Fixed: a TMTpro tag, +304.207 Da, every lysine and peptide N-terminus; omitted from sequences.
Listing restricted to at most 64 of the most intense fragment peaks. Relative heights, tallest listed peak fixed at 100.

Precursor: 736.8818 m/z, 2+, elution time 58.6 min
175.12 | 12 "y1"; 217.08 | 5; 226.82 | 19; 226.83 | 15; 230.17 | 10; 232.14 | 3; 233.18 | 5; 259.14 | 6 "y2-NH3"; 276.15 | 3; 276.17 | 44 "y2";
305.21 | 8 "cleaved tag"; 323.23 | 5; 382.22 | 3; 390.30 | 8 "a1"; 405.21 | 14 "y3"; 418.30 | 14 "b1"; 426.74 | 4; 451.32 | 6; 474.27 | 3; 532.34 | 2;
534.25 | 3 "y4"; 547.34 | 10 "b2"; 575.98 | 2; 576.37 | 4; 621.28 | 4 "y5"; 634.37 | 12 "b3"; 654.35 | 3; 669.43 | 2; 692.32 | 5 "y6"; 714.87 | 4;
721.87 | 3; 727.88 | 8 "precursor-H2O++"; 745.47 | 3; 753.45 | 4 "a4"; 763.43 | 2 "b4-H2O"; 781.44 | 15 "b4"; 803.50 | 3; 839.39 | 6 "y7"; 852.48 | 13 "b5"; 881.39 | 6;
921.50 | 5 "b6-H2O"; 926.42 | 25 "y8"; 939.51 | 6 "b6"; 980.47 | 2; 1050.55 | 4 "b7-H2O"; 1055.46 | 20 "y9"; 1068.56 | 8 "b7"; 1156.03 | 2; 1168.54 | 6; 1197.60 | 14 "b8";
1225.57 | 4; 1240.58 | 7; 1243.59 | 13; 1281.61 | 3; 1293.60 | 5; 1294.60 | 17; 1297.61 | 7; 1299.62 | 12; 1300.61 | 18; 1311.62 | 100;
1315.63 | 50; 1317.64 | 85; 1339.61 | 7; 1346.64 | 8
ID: LESFASEETR
P(correct): 99%
PTMs: only the fixed ones
Precursor mass error: +0.8 ppm
Share of listed intensity explained: 37%
Bond coverage: 9 of 9
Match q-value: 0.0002
Order taken from the database: none

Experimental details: Cleavage enzyme: trypsin. What were the spectra measured on? Orbitrap Fusion Lumos.